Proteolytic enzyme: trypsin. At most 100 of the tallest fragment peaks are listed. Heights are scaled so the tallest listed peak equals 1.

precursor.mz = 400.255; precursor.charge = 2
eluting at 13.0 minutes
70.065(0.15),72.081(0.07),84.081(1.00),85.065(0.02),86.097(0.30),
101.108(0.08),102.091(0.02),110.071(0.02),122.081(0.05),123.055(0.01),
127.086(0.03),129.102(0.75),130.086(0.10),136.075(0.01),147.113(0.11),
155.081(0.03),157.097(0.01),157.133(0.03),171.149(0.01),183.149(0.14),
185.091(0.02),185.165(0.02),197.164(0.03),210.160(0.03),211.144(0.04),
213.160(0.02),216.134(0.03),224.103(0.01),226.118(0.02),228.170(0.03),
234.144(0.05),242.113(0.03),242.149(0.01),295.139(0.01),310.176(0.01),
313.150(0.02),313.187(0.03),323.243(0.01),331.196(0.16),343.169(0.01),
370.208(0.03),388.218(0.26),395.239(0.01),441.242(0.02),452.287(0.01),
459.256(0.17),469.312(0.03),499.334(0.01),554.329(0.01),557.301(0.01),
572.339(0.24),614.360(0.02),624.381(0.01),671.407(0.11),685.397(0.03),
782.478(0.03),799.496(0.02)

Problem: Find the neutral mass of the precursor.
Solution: Evaluating 2 × (m/z − 1.00728) gives 798.495 Da.

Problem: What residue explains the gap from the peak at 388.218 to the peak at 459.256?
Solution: A residue mass of 71.037, that of alanine (A), matches the observed gap of 71.038.

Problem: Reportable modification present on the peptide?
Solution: No, nothing to report.

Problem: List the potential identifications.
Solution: KVLAGPSK [secure]

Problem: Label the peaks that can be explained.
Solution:
70.07 Imm-P
72.08 Imm-V
84.08 Imm-K-NH3
86.10 Imm-L/I
101.11 a1+
127.09 int. GP-CO
129.10 y1-H2O+
130.09 y1-NH3+
147.11 y1+
155.08 int. GP
157.10 int. PS-CO
185.09 int. PS
185.17 int. VL-CO
210.16 b2-H2O+
211.14 b2-NH3+
213.16 int. VL
216.13 y2-H2O+
224.10 int. GPS-H2O
226.12 int. AGP
228.17 b2+
234.14 y2+
242.11 int. GPS
242.15 int. LAG
313.15 int. AGPS
313.19 y3-H2O+
323.24 b3-H2O+
331.20 y3+
370.21 y4-H2O+
388.22 y4+
441.24 y5-H2O+
452.29 b5-NH3+
459.26 y5+
469.31 b5+
554.33 y6-H2O+
572.34 y6+
671.41 y7+
799.50 precursor+